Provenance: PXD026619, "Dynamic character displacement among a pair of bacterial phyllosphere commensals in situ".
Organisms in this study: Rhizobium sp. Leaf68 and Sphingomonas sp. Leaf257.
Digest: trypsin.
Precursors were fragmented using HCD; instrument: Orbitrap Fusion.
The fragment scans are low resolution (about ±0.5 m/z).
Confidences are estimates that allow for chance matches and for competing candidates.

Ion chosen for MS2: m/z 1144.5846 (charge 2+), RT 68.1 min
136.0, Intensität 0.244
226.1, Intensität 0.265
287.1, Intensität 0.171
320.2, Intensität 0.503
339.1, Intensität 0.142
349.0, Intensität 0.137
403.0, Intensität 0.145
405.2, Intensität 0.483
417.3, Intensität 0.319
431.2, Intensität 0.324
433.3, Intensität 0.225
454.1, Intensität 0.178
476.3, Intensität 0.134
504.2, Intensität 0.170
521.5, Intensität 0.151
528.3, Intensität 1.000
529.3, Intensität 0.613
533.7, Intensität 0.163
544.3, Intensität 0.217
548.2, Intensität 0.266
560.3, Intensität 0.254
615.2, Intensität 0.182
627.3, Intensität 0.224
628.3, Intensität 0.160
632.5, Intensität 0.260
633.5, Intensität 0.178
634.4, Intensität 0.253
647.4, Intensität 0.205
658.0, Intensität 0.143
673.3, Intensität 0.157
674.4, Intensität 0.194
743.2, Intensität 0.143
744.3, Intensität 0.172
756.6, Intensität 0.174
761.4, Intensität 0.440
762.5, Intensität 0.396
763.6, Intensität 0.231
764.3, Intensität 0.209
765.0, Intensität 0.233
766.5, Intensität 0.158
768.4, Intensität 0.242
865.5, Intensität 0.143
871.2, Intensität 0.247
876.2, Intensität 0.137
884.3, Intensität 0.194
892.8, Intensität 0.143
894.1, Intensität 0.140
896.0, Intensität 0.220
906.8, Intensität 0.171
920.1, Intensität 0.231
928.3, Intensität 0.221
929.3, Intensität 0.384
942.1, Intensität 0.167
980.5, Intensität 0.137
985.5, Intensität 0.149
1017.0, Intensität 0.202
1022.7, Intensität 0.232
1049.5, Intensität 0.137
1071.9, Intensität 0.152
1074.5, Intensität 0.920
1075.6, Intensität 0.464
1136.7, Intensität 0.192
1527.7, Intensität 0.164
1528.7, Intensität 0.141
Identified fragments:
m/z 417.3: y4
m/z 548.2: y5 +M
m/z 647.4: y6 +V
m/z 1074.5: y10
m/z 1527.7: y14
m/z 320.2: b3 +VGY
m/z 433.3: b4 +L
m/z 504.2: b5 +A
m/z 632.5: b6 +Q
m/z 761.4: b7 +E
m/z 744.3: b7-NH3
m/z 405.2: a4
m/z 476.3: a5
m/z 764.3: y14++ or b14++
m/z 136.0: immonium Y
m/z 1075.6: y10 isotope
m/z 1528.7: y14 isotope
Best match: VGYLAQEPQLDPSKDVMGNVK - confident
Monoisotopic mass: 2287.1518 Da
Error: +1.2 ppm
Precursor neutral mass: 2287.155 Da